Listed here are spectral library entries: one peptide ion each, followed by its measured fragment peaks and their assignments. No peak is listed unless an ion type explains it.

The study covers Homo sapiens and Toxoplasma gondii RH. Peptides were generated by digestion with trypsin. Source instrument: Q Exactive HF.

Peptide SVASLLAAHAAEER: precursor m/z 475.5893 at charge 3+
- ion 110.072: 57 immonium H
- ion 159.113: 233 a2+
- ion 175.119: 191 y1+
- ion 187.108: 55 b2+
- ion 304.159: 46 y2+
- ion 452.250: 45 b10-H2O++
- ion 504.242: 127 y4+
- ion 575.269: 314 y5+
- ion 712.340: 702 y6+
- ion 783.373: 608 y7+
- ion 854.413: 1000 y8+
- ion 967.491: 463 y9+
Match confidence: confident, 99%

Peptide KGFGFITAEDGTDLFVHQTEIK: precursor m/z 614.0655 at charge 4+
- ion 120.081: 110 immonium F
- ion 129.103: 69 y1-H2O+
- ion 147.113: 57 y1+
- ion 173.092: 43 int(TA)
- ion 260.197: 89 y2+
- ion 378.204: 44 y6++
- ion 390.210: 69 b4+
- ion 490.292: 72 y4+
- ion 509.286: 52 a5+
- ion 537.282: 702 b5+
- ion 557.823: 69 y9++
- ion 600.332: 88 y5-H2O+
- ion 618.341: 192 y5+
- ion 622.370: 139 a6+
- ion 650.366: 644 b6+
- ion 694.364: 236 y12++
- ion 733.411: 559 b7-H2O+
- ion 751.406: 525 b7+
- ion 755.405: 1000 y6+
- ion 807.395: 164 y14-H2O++
- ion 816.413: 108 y14++
- ion 822.449: 302 b8+
- ion 854.469: 464 y7+
- ion 1001.536: 717 y8+
- ion 1229.643: 288 y10+
Match confidence: confident, 99%

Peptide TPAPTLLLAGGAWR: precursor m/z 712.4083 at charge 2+
- ion 171.113: 26 a2+
- ion 175.119: 42 y1+
- ion 199.108: 47 b2+
- ion 252.134: 21 b3-H2O+
- ion 270.145: 48 b3+
- ion 294.181: 27 int(PTL-H2O)
- ion 312.191: 20 int(PTL)
- ion 425.275: 30 int(PTLL)
- ion 546.279: 115 y5+
- ion 617.314: 242 y6+
- ion 730.401: 326 y7+
- ion 843.487: 302 y8+
- ion 956.566: 117 y9+
- ion 1057.614: 205 y10+
- ion 1154.674: 1000 y11+
- ion 1225.704: 381 y12+
Match confidence: confident, 99%

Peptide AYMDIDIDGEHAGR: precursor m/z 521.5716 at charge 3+
- ion 136.076: 161 immonium Y
- ion 175.119: 184 y1+
- ion 207.113: 155 a2+
- ion 232.141: 60 y2+
- ion 235.107: 47 b2+
- ion 303.176: 37 y3+
- ion 344.144: 67 int(DID)
- ion 415.183: 38 int(IDGE)
- ion 427.709: 66 y8++
- ion 440.237: 181 y4+
- ion 475.186: 56 int(MDID)
- ion 569.274: 48 y5+
- ion 626.301: 588 y6+
- ion 741.326: 845 y7+
- ion 854.409: 374 y8+
- ion 969.437: 1000 y9+
Match confidence: confident, 99%